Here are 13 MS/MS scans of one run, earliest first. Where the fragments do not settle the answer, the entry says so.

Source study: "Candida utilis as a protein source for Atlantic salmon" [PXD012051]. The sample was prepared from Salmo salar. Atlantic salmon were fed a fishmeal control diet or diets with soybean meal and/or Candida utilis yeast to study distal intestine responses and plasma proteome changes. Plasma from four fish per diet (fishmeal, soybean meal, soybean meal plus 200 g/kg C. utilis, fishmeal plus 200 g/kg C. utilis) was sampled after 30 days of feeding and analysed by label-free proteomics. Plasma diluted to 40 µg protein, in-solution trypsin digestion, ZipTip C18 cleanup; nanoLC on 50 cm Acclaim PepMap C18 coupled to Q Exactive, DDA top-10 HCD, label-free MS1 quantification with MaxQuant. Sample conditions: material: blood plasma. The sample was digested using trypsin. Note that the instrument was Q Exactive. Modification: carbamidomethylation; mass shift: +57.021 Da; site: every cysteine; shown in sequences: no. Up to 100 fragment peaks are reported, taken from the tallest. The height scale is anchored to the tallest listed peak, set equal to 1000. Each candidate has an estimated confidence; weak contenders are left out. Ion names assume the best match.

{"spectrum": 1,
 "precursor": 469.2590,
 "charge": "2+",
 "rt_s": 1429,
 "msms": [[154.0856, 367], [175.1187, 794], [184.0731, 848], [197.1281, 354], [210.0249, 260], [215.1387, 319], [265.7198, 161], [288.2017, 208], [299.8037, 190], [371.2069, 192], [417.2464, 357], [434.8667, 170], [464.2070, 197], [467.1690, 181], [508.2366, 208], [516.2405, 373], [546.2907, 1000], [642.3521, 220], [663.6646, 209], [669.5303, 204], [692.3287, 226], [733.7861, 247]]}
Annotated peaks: none made
Candidates: no confident match

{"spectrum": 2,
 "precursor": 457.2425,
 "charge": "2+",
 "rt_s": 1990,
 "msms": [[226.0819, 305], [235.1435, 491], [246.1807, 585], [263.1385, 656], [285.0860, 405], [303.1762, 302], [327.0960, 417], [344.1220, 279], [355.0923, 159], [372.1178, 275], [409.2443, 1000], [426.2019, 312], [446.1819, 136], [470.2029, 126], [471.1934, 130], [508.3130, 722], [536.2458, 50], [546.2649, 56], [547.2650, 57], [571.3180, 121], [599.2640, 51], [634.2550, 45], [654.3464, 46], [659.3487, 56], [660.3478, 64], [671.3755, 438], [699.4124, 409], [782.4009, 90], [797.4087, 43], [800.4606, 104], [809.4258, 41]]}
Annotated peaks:
mz,ion
226.0819,b2-17
246.1807,y2
409.2443,y3
426.2019,int YVY
508.3130,y4
654.3464,y5-17
671.3755,y5
782.4009,y6-17
Candidates:
#1 NQYVYVK	85%
Modified residues: none
Precursor mass error: -0.1 ppm
Source protein: Venom factor isoform X1 (LOC106592053, A0ABM3DZ83)
Species: Salmo salar
Order taken from the database: N1-Q2, V6-K7

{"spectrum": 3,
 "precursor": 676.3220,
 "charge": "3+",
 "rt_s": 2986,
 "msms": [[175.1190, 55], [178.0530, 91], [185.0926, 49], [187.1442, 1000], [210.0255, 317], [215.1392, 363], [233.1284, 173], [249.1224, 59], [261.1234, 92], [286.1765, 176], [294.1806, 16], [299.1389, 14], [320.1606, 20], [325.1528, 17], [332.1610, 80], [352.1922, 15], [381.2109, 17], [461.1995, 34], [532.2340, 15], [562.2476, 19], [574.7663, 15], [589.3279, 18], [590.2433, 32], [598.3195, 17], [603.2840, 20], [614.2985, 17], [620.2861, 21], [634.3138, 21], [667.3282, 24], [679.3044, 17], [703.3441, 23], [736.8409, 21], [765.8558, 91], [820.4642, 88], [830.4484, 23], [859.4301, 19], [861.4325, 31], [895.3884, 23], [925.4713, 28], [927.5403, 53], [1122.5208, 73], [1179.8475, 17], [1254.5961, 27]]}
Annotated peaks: none made
Candidates: no confident match

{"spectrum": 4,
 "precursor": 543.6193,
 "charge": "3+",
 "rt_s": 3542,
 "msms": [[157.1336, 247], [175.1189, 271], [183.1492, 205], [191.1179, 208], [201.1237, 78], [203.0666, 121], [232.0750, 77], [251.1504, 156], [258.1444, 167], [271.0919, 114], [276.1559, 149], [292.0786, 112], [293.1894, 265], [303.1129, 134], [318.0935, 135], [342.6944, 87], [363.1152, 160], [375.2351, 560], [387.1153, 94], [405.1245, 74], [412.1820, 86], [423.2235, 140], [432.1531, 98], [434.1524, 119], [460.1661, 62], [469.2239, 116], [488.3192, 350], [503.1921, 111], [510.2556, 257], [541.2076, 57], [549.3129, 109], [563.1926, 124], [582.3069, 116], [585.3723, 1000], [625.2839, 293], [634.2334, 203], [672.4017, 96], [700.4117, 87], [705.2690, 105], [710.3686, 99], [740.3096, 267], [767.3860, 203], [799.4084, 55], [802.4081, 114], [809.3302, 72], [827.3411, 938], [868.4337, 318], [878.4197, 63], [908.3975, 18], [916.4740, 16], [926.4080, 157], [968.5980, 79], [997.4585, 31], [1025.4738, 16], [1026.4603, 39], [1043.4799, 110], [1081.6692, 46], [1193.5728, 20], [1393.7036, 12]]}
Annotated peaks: none made
Candidates: none found
Part of the spectrum fits: MCAAEAAVSDDSFEK, 3+, precursor 544.23. Ions: y2 276.1559, b2 292.0786, b3 363.1152, y3 423.2235, b4 434.1524, y4 510.2556, b5 563.1926, y5 625.2839, b6 634.2334, b7 705.2690, y6 740.3096, y7 827.3411, y8 926.4080

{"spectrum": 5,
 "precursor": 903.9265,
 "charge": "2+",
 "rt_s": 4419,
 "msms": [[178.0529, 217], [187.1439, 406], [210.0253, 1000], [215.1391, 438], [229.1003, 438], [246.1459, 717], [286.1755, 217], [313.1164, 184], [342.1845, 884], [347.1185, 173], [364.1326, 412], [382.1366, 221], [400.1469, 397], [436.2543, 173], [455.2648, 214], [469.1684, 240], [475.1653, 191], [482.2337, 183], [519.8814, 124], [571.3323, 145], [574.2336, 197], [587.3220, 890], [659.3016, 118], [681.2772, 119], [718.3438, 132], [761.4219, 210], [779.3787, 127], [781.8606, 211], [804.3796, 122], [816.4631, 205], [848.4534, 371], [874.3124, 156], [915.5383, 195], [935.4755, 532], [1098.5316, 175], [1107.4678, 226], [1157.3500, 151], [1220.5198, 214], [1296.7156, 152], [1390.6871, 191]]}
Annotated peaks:
mz,ion
246.1459,y2
342.1845,int PML
347.1185,b4
400.1469,b5-18
455.2648,int PMLL
475.1653,int SEEE
587.3220,y5
659.3016,b13^2+
816.4631,y7
874.3124,b9-18
915.5383,y8
1220.5198,b12
Candidates:
#1 SSDGASEEEVKTPMLLN	90%
Modified residues: none
Precursor mass error: +1.7 ppm
Source protein: H-2 class I histocompatibility antigen, Q10 alpha chain isoform X1 (LOC106569936, A0ABM3CVN0)
Species: Salmo salar
Order taken from the database: S1-G4, A5-E9, K11-T12, M14-L15, L16-N17

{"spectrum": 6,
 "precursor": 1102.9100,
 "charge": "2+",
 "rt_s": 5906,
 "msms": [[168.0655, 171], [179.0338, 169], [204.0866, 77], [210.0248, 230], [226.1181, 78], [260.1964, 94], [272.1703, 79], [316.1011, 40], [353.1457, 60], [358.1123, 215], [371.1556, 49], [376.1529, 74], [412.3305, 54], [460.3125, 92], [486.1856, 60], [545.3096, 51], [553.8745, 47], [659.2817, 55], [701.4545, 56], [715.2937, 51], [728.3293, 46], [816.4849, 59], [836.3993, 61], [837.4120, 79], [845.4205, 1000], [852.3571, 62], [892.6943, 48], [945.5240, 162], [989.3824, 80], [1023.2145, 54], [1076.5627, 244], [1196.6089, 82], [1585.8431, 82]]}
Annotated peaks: none made
Candidates: no reliable match

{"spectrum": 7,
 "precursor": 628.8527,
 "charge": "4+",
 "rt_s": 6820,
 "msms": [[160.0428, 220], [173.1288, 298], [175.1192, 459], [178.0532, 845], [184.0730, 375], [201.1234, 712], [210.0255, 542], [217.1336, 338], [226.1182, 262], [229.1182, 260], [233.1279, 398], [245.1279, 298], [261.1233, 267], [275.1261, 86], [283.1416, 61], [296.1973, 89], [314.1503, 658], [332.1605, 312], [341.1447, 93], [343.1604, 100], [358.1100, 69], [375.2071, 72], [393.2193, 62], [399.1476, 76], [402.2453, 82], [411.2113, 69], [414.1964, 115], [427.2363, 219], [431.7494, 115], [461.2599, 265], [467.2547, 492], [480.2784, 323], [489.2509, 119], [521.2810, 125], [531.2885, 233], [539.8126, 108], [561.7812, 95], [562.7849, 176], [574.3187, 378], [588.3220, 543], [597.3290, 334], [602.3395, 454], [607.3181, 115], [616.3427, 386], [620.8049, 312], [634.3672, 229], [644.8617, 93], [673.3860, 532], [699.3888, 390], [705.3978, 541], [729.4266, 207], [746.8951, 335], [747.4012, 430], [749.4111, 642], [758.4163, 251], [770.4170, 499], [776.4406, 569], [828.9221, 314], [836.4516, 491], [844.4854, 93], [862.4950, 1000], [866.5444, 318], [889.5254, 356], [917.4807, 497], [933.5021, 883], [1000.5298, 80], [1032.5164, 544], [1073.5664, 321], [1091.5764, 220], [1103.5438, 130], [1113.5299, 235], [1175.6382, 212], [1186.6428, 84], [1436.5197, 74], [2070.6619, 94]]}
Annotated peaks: none made
Candidates: unassigned

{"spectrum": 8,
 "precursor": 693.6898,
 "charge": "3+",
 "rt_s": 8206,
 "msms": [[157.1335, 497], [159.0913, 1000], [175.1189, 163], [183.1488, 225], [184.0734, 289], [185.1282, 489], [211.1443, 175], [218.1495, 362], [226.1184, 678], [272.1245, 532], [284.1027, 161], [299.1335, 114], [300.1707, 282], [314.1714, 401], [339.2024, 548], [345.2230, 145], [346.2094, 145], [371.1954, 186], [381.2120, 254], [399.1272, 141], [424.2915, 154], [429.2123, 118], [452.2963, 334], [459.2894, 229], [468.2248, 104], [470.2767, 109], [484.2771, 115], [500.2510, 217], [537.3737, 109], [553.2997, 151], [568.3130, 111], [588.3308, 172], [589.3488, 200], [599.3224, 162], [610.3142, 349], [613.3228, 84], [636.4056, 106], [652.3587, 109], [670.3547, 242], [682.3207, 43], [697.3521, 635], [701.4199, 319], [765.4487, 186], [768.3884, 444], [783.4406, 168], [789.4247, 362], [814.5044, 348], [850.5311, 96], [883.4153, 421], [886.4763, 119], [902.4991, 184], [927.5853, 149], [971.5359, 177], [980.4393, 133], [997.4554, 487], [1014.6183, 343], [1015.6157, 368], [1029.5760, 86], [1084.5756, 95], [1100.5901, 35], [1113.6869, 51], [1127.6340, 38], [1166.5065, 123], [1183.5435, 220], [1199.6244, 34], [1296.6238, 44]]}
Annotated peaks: none made
Candidates: unassigned
Part of the spectrum fits: GDVVSILLELQAK, 2+, precursor 692.91. Ions: y2 218.1495, b3 272.1245, y3 346.2094, b4 371.1954, y4 459.2894, y5 588.3308, y6 701.4199, y7 814.5044, y8 927.5853, y9 1014.6183, y10 1113.6869

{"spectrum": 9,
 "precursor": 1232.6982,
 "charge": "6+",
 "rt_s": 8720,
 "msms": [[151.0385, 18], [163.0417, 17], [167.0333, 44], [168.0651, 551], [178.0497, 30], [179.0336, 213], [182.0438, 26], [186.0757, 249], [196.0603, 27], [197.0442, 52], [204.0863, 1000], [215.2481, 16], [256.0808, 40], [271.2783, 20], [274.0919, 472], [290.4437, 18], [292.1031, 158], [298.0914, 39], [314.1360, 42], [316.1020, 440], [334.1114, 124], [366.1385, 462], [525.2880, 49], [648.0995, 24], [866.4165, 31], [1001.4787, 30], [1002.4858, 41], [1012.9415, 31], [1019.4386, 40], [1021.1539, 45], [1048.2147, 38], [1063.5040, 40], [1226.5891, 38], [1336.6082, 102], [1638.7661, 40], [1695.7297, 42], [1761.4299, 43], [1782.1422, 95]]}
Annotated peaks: none made
Candidates: none found

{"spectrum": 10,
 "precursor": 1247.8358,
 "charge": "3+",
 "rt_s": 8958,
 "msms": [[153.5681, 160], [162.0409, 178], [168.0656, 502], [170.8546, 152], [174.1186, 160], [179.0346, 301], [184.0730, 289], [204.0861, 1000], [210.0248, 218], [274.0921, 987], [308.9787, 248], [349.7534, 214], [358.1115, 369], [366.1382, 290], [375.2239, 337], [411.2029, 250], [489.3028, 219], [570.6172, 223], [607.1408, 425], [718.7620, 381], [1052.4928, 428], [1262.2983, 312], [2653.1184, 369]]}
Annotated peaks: none made
Candidates: unidentified

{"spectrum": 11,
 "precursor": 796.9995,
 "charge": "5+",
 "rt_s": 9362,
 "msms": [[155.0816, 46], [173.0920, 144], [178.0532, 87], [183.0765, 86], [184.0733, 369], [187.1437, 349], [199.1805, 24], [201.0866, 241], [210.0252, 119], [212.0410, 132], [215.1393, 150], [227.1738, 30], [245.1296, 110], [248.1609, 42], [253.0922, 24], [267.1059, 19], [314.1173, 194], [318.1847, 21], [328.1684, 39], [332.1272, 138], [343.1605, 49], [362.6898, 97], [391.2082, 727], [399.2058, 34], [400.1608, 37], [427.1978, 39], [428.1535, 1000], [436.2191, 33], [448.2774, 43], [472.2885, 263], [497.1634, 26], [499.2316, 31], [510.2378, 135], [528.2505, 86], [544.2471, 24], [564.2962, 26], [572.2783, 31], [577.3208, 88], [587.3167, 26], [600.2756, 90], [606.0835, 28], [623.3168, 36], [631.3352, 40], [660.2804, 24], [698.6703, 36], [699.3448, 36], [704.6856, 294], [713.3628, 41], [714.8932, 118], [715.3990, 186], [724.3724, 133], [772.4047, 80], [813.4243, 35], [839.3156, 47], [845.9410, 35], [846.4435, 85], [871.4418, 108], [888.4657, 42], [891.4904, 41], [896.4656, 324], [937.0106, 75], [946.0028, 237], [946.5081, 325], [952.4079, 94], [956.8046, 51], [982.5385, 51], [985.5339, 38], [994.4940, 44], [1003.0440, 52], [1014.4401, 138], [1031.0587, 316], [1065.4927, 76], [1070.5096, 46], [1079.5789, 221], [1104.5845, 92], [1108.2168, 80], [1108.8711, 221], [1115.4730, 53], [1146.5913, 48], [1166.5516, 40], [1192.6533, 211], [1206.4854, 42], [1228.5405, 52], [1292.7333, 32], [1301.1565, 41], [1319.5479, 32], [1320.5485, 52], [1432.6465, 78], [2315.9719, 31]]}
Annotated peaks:
mz,ion
173.0920,a2
183.0765,b2-18
201.0866,b2
248.1609,y2
314.1173,b3-18
332.1272,b3
343.1605,int LND
400.1608,int FDH
427.1978,b4-18
448.2774,y4
497.1634,int HEDD
499.2316,int FDHV
528.2505,b5-18
564.2962,y14^3+
577.3208,y5
714.8932,y12^2+
715.3990,y12^2+ M+1
772.4047,y13^2+
845.9410,y14^2+
891.4904,y7
896.4656,y15^2+
937.0106,y16-18^2+
946.0028,y16^2+
946.5081,y16^2+ M+1
952.4079,b16-17^2+
1031.0587,y18^2+
1070.5096,y27^3+
1079.5789,y9
1104.5845,y19^2+
1108.2168,y28^3+
1192.6533,y10
1301.1565,y22^2+
Candidates:
#1 EAMLTILNDLHEDDYFGIVTFDHVISTWKESLTK	99%
Modified residues: none
Precursor mass error: +1.4 ppm
Source protein: Inter-alpha-trypsin inhibitor heavy chain H3 (LOC106565822, A0A1S3LD30)
Species: Salmo salar
Order taken from the database: E1-A2, L4-I6, N8-E12, D13-Y15, G17-I18, H23-V24, S26-T27, W28-K29, S31-L32, T33-K34

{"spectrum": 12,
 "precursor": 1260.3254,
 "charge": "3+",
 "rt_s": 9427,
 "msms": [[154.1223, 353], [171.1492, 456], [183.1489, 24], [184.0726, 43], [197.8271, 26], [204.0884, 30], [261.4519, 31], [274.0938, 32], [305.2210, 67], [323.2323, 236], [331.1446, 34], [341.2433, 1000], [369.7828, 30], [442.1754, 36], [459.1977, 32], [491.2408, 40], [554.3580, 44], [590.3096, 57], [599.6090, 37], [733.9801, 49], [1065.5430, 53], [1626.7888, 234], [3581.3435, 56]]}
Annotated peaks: none made
Candidates: no peptide assigned

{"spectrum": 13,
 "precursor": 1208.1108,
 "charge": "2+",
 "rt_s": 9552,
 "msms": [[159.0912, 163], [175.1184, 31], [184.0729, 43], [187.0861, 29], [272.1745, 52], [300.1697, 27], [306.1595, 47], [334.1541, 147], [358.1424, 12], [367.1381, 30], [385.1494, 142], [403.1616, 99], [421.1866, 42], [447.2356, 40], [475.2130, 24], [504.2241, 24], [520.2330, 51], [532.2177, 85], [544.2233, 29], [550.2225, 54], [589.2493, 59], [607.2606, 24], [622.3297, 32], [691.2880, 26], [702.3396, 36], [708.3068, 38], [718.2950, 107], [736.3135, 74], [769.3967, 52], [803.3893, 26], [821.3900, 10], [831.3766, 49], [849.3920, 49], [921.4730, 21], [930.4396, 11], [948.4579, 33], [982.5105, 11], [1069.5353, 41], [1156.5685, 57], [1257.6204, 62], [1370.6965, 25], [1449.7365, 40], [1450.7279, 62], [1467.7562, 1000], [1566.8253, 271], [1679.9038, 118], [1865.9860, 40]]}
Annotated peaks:
mz,ion
159.0912,imm. W
175.1184,y1
272.1745,int WI-28
300.1697,int WI
306.1595,int WF-28
334.1541,int WF
385.1494,b3-18
403.1616,b3
421.1866,int SWF
447.2356,int FWI
520.2330,int WFW
532.2177,b4-18
550.2225,b4
607.2606,int SWFW
622.3297,y5
718.2950,b5-18
736.3135,b5
769.3967,y6
821.3900,a6
831.3766,b6-18
849.3920,b6
930.4396,b7-18
948.4579,b7
982.5105,y8
1069.5353,y9
1156.5685,y10
1257.6204,y11
1370.6965,y12
1449.7365,y13-18
1450.7279,y13-17
1467.7562,y13
1566.8253,y14
1679.9038,y15
1865.9860,y16
Candidates:
#1 ESWFWIVPLTSSNVFSNFVR	99%
Modified residues: none
Precursor mass error: +0.5 ppm
Source protein: Olfactomedin-4 (LOC106573648, A0A1S3MMF4)
Species: Salmo salar
Order taken from the database: E1-W3, N13-V14, S16-V19